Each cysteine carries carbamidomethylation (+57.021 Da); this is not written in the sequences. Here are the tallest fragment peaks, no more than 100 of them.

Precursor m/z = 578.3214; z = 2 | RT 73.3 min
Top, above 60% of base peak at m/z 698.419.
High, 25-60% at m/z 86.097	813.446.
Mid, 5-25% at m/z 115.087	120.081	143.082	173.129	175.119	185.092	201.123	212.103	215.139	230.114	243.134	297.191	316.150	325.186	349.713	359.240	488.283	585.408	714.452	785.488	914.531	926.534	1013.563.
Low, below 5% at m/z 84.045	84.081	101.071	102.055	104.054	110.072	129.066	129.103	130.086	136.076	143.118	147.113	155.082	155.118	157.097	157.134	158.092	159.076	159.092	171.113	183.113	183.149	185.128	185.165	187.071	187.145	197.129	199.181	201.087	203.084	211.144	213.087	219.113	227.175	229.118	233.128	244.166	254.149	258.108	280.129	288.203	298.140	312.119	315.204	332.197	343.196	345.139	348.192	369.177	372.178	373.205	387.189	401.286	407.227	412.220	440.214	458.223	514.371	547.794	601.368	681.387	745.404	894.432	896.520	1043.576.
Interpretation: AASLDPIEALR (secure, 99%)
Modified residues: none
Molecular formula: C50H86N14O17
Intensity explained: 77%
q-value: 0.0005
Observed mass: 1154.628 Da
Labelled peaks:
175.12: y1+
288.20: y2+
359.24: y3+
488.28: y4+
601.37: y5+
698.42: y6+
349.71: y6++
813.45: y7+
407.23: y7++
926.53: y8+
1013.56: y9+
143.08: b2+
230.11: b3+
343.20: b4+
458.22: b5+
158.09: y1-NH3+
681.39: y6-NH3+
212.10: b3-H2O+
325.19: b4-H2O+
440.21: b5-H2O+
115.09: a2+
315.20: a4+
157.13: int(AL-CO)
159.08: int(AS)
173.13: int(SL-CO)
183.11: int(SL-H2O)
183.15: int(PI-CO)
185.09: int(DP-CO)
185.13: int(AL)
201.09: int(EA)
201.12: int(SL)
211.14: int(PI)
213.09: int(DP)
215.14: int(IE-CO)
229.12: int(LD)
243.13: int(IE)
298.14: int(SLD-H2O)
316.15: int(SLD)
387.19: int(ASLD)
84.05: Imm-E-H2O
86.10: Imm-L/I
102.06: Imm-E

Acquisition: Derived from Methylocystis hydrogenophila. Sample conditions: strain: SC2; material: cells. The proteins were cleaved with trypsin. Measurements were performed with Q Exactive as the instrument.